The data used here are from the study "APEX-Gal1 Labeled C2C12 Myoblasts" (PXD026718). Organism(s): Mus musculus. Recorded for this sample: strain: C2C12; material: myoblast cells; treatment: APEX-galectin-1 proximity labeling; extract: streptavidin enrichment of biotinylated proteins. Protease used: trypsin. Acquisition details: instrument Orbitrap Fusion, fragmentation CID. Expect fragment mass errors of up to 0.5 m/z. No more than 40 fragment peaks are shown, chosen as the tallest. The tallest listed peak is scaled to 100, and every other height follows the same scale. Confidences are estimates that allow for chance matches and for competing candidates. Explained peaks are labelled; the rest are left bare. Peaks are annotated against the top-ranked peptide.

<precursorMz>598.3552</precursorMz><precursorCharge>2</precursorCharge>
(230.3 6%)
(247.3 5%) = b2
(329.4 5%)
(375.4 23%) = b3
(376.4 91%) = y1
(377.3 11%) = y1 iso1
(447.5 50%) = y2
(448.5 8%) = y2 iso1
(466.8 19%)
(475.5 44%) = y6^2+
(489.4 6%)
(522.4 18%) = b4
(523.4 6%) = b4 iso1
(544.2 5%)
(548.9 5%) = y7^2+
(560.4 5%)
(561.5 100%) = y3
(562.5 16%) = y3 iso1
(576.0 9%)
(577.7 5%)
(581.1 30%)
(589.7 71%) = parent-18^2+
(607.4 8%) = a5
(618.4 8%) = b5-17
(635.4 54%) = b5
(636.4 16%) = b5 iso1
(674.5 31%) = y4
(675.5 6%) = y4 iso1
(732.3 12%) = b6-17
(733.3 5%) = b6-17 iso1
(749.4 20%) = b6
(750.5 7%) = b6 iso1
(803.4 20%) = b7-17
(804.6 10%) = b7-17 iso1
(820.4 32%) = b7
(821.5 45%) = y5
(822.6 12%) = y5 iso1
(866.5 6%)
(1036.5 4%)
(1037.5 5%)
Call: VFQFLNAK(tmt)
P(correct): 99%
Other contenders: n/a
PTMs: a TMT 6/10/11-plex tag on K8
Error: -0.4 ppm
Share of listed intensity explained: 87%
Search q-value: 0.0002
From protein: Large ribosomal subunit protein eL24 (Rpl24, Q8BP67)
Protein's organism: Mus musculus
Neutral mass: 1194.696 Da